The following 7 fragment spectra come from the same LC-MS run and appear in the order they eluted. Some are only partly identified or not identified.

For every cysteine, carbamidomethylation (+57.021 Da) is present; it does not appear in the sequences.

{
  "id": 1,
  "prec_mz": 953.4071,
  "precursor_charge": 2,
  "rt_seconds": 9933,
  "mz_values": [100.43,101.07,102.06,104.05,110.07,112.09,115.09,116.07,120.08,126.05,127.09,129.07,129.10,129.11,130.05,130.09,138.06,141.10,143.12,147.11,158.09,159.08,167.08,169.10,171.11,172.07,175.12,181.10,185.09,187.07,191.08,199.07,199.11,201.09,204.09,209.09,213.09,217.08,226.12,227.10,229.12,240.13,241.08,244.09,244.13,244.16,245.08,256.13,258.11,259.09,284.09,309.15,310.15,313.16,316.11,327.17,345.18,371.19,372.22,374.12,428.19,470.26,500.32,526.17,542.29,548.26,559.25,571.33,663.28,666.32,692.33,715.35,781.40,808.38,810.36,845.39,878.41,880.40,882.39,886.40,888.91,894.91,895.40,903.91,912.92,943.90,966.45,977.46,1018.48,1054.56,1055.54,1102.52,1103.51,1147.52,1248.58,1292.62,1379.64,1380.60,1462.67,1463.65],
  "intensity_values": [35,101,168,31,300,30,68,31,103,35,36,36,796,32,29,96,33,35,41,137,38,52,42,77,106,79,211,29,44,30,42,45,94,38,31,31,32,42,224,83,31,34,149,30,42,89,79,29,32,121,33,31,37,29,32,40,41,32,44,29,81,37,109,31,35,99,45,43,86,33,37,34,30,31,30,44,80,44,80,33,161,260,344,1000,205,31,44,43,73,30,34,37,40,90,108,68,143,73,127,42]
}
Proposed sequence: TDKT(ph)MTELEIDMNQR selected as M+1 - 98%
Marked peaks:
imm Q	101.07
imm E	102.06
imm M	104.05
imm R-NH3	112.09
imm R	129.11
y1-NH3	158.09
y1	175.12
b2-H2O	199.07
b2	217.08
b3-H2O	327.17
b3	345.18
y4	548.26
b5-H3PO4	559.25
y5	663.28
p-H3PO4++	903.91
p-H2O++	943.90
y8	1018.48
y9	1147.52
y10	1248.58
y11	1379.64
y12-H3PO4	1462.67

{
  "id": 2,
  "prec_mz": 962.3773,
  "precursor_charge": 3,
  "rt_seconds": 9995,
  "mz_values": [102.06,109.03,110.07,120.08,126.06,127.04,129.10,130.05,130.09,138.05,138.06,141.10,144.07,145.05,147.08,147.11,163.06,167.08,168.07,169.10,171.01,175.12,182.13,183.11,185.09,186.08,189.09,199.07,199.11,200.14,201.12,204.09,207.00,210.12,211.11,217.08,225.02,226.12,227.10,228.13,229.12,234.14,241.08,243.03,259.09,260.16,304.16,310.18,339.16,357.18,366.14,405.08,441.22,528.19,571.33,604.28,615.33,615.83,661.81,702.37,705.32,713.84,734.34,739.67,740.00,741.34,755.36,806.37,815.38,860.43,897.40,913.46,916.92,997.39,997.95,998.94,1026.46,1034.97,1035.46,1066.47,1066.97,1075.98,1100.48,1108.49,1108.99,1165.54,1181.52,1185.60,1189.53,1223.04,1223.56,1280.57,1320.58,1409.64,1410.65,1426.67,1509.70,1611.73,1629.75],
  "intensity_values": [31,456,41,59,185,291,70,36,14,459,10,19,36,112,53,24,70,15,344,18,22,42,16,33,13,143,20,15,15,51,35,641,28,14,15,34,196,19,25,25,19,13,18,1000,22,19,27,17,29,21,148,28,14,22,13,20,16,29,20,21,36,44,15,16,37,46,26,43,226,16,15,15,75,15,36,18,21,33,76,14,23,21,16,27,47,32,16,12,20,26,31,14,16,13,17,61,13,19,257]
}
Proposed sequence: ENS(ph)SEICSNNGECVCGQCVCRKR selected as M+2 - 25%; ENSS(ph)EICSNNGECVCGQCVCRKR selected as M+2 - 25%; ENSSEICS(ph)NNGECVCGQCVCRKR selected as M+2 - 5%
Localization is not certain.
Marked peaks (best match):
a1	102.06
y1	175.12
y4++	310.18
y10++	661.81
y9	1223.56

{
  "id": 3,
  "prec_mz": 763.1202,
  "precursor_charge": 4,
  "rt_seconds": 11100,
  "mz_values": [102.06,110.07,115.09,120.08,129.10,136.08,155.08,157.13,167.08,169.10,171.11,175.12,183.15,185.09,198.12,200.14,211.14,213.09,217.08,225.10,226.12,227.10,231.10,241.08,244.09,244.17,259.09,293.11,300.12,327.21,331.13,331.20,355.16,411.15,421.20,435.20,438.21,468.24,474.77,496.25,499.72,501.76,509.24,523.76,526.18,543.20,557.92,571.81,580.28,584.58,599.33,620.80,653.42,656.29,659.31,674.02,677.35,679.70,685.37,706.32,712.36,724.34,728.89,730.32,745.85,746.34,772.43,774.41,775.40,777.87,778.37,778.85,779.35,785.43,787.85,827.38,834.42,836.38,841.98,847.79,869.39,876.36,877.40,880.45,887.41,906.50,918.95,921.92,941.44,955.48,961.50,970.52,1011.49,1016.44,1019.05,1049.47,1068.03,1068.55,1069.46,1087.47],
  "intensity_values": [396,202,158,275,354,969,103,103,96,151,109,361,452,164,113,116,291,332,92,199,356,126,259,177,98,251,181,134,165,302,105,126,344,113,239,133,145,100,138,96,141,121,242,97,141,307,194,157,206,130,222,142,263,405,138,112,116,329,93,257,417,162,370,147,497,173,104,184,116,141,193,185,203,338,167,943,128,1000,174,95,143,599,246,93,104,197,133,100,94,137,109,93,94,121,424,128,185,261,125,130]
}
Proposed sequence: EEPDSENIPQELLSNLGHPES(ph)PPRKR selected as M+1 - 95%
Marked peaks:
a1	102.06
imm H	110.07
y1	175.12
a2	231.10
b2-H2O	241.08
b2	259.09
int PDS	300.12
y5++	327.21
int SEN	331.13
int PQE	355.16
int IPQE	468.24
y8-H3PO4++	474.77
y8++	523.76
int PDSEN	543.20
y10-H3PO4++	571.81
y10++	620.80
y5	653.42
int PDSENI	656.29
y11++	677.35
y12-H3PO4++	685.37
y18+++	712.36
y13-H3PO4++	728.89
y13++	777.87
y13++ iso1	778.37
y14-H3PO4++	785.43
y14++	834.42
y15-H3PO4++	841.98
y16-H3PO4++	906.50
y16++	955.48
y17-H3PO4++	970.52
y18-H3PO4++	1019.05
y18++	1068.03

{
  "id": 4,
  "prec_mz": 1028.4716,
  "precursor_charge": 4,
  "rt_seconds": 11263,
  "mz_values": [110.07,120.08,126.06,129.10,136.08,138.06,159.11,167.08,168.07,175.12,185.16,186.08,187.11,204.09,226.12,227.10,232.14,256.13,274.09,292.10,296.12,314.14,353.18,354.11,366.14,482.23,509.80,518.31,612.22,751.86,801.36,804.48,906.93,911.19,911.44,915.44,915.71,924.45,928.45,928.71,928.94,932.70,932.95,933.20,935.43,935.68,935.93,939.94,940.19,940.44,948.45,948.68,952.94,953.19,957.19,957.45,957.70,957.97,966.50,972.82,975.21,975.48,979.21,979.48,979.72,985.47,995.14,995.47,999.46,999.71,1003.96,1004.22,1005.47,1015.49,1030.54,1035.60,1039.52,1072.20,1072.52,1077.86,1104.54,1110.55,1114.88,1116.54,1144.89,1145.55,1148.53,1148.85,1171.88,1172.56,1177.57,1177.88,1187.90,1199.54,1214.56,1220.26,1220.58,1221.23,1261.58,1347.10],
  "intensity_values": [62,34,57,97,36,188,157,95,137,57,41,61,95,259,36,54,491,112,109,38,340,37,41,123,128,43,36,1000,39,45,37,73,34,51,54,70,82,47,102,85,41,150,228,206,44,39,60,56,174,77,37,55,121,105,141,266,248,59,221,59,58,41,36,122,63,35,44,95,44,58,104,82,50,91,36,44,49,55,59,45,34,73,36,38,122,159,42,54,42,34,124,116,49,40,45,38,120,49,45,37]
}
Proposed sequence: SVS(ph)PESNDSISEELNHFKPIVCS(ph)PCTPPKRLPDGR selected as M+1 - 55%; SVS(ph)PESNDSISEELNHFKPIVCSPCT(ph)PPKRLPDGR selected as M+1 - 20%
Localization is not certain.
Marked peaks (best match):
imm H	110.07
imm F	120.08
a2	159.11
y1	175.12
b2	187.11
y2	232.14
b3-H3PO4	256.13
int PES-H2O	296.12
int PES	314.14
b4-H3PO4	353.18
b3	354.11
b5-H3PO4	482.23
y9-NH3++	509.80
y9++	518.31
y32++++	939.94
y32++++ iso1	940.19
y32++++ iso2	940.44
y16-H2O++	957.97
y17-H3PO4++	966.50
y25+++	1005.47
y17++	1015.49
y18-H3PO4++	1030.54
y9	1035.60
y27+++	1072.20
y28+++	1110.55
y29+++	1148.53
y30+++	1177.57
y31+++	1220.58

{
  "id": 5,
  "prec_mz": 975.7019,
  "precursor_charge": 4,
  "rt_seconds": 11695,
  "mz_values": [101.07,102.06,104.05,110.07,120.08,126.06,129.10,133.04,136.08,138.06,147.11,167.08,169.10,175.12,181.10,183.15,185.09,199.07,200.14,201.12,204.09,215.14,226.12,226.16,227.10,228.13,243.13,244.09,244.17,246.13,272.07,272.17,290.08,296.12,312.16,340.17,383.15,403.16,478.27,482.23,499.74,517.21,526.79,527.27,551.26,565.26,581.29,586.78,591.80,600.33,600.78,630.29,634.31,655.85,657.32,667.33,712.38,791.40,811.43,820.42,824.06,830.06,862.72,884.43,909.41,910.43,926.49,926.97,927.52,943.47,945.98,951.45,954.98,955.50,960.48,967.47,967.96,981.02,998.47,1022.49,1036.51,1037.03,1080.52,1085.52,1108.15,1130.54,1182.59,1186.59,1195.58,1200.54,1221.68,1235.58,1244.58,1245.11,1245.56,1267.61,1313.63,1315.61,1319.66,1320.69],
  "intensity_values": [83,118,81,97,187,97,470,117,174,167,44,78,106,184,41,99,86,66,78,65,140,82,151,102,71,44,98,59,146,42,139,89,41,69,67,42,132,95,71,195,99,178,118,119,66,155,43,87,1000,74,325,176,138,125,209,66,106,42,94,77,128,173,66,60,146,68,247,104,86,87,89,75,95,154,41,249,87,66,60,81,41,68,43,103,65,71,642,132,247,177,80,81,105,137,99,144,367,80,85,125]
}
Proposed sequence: KHNLFEDNMALPSES(ph)VS(ph)SLTDLKPPTGSNQASPAR selected as M+1 - 20%; KHNLFEDNMALPSES(ph)VSS(ph)LTDLKPPTGSNQASPAR selected as M+1 - 20%; KHNLFEDNMALPS(ph)ESVS(ph)SLTDLKPPTGSNQASPAR selected as M+1 - 10%; KHNLFEDNMALPS(ph)ESVSS(ph)LTDLKPPTGSNQASPAR selected as M+1 - 10%
Localization is not certain.
Marked peaks (best match):
imm Q	101.07
imm E	102.06
imm M	104.05
imm H	110.07
imm F	120.08
y1	175.12
b8++	499.74
b9++	565.26
y12++	591.80
b10++	600.78
y13++	655.85
b11++	657.32
y14++	712.38
y16-H2O++	811.43
y16++	820.42
y24+++	862.72
b7	884.43
y19-H3PO4++	954.98
b8	998.47
y11	1085.52
y12	1182.59
b10	1200.54
y24-H3PO4++	1244.58
b11	1313.63

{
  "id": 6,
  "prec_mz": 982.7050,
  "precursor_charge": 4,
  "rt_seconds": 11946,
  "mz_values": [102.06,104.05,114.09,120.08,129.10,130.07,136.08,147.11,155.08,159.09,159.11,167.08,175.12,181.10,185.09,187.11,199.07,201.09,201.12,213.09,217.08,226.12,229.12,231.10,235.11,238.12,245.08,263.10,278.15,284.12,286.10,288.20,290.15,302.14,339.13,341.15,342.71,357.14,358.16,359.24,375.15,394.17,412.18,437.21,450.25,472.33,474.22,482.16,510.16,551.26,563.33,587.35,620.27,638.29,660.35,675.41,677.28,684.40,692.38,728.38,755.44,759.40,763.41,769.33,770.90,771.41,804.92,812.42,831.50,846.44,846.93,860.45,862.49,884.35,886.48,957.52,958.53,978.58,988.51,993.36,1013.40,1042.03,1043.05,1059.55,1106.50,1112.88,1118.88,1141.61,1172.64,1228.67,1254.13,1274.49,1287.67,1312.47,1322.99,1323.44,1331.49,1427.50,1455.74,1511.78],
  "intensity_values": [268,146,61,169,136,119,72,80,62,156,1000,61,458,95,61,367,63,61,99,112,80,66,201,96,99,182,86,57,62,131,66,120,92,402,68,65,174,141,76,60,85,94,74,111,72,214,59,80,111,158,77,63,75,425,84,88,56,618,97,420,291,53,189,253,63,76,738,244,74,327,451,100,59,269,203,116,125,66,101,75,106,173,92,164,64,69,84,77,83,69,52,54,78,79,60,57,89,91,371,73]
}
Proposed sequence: ESSAVPARS(ph)LSSS(ph)PQAQPPRPAELSDEEVAELFQR selected as M+2 - 35%; ESSAVPARSLS(ph)SS(ph)PQAQPPRPAELSDEEVAELFQR selected as M+2 - 20%; ESSAVPARSLSS(ph)S(ph)PQAQPPRPAELSDEEVAELFQR selected as M+2 - 10%; ESSAVPARS(ph)LS(ph)SSPQAQPPRPAELSDEEVAELFQR selected as M+2 - 10%
Localization is not certain.
Marked peaks (best match):
a1	102.06
imm F	120.08
y1	175.12
b2-H2O	199.07
b2	217.08
b3-H2O	286.10
b4-H2O	357.14
b4	375.15
y3	450.25
b5	474.22
y4	563.33
y5	692.38
y6	763.41
y7	862.49
y18++	1042.03
y22++	1254.13

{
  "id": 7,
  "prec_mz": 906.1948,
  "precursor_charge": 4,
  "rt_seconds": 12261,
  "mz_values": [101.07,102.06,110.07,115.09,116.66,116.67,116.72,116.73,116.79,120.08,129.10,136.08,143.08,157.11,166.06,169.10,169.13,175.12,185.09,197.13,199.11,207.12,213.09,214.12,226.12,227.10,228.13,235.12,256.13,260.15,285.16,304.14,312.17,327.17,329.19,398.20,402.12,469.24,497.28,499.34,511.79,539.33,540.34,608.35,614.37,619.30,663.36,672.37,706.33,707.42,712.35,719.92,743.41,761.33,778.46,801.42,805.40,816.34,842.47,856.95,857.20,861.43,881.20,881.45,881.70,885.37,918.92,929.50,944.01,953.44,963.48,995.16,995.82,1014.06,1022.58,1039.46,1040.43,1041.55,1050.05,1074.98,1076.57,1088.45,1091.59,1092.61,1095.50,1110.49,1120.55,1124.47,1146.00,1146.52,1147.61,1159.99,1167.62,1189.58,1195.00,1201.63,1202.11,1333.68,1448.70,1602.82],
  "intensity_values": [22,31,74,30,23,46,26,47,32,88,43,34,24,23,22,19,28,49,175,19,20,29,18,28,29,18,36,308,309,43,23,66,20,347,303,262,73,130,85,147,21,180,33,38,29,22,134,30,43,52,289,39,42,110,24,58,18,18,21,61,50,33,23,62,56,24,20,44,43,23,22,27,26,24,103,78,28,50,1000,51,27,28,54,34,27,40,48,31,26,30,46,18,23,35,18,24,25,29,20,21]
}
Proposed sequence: RKPDIMLPLFARPGMYPDPHS(ph)PFAVS(ph)PIPGR selected as M+2 - 90%
Marked peaks:
imm H	110.07
imm F	120.08
imm Y	136.08
y1-H2O	157.11
y1	175.12
int PD-CO	185.09
int PH-CO	207.12
int PD	213.09
int PH	235.12
y3-NH3	312.17
y3	329.19
int PHS(ph)	402.12
b4	497.28
y10-H3PO4++	511.79
y5	539.33
y6-H3PO4	608.35
y6	706.33
y7-H3PO4	707.42
y13-H3PO4++	712.35
b12++	719.92
y13++	761.33
y8-H3PO4	778.46
y7	805.40
p-H3PO4++++	881.20
p-H3PO4++++ iso1	881.45
p-H3PO4++++ iso2	881.70
b16++	944.01
y10-H3PO4	1022.58
b18++	1050.05
y10	1120.55
y11-H3PO4	1189.58
b21-H3PO4++	1201.63

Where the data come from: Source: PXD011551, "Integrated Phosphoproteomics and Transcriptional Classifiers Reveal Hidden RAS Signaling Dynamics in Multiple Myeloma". Taxon: Homo sapiens. Proteolysis: trypsin. Acquired on Q Exactive Plus with HCD.